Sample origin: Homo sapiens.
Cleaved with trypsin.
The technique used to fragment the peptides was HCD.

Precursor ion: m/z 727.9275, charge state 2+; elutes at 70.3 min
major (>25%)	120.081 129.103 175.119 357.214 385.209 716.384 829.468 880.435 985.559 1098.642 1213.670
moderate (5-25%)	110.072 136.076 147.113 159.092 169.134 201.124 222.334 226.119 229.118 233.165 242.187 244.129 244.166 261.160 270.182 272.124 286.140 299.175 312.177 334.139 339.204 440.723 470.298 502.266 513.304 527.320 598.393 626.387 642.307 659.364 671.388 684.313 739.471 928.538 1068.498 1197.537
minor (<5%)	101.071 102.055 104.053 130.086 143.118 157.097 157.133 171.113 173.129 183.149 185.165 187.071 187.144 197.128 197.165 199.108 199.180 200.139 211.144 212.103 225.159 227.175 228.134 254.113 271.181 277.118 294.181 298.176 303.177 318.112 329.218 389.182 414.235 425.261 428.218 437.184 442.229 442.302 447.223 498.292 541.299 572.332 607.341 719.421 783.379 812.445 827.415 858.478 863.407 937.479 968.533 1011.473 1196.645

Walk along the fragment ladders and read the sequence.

The precursor is at m/z 727.9275, its charge is 2+, and its neutral mass is 1453.840 Da.

y series, C-terminal end first, starting from the mass of water plus a proton (19.018):
y1 175.119: +156.101 = R
y2 312.177: +137.058 = H
y3 425.261: +113.084 = L/I
y4 572.332: +147.071 = F
y5 659.364: +87.032 = S
y6 716.384: +57.020 = G
y7 829.468: +113.084 = L/I
y8 928.538: +99.070 = V
y9 985.559: +57.021 = G
y10 1098.642: +113.083 = L/I
y11 1213.670: +115.028 = D
Gap between the last y ion and the whole peptide (MH+): 241.18 = a mass that would fit K + L/I

b series, read from the N-terminus, beginning at a proton (1.007):
b2 242.187: +241.180 = a mass that would fit K + L/I
b3 357.214: +115.027 = D
b4 470.298: +113.084 = L/I
b5 527.320: +57.022 = G
b6 626.387: +99.067 = V
b7 739.471: +113.084 = L/I

Putting the steps together: (241.180 Da)DLGVLGSFLHR. This is not a full sequence. Any L could be I.

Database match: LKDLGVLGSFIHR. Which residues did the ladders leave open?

241.180 = LK (calculated 241.179)
The whole peptide comes to 1453.841 Da, against 1453.840 measured.

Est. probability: 99%
Fragment ions: int. GV-CO = 129.103; y7 = 829.468; y9 = 985.559; y6 = 716.384; y11 = 1213.670; b3 = 357.214; y1 = 175.119; int. DLGV = 385.209; imm F = 120.081; y10 = 1098.642; int. FI-CO = 233.165; b2 = 242.187; y8 = 928.538; b6 = 626.387; y12(2+) = 671.388; int. FI = 261.160; imm H = 110.072; y2 = 312.177; y5 = 659.364; b4 = 470.298; int. DL-CO = 201.124; b7 = 739.471; int. DLG = 286.140; int. KD = 244.129; int. DL = 229.118; b3-H2O = 339.204; a6 = 598.393; b5 = 527.320; int. LGV = 270.182; y4 = 572.332; y11(2+) = 607.341; a4 = 442.302; b2-NH3 = 225.159; y3 = 425.261; int. KDLG = 414.235; precursor-NH3(2+) = 719.421; y9-NH3 = 968.533; int. LG-CO = 143.118; int. GV = 157.097; int. LG = 171.113; y11-NH3 = 1196.645; a3 = 329.218; y7-NH3 = 812.445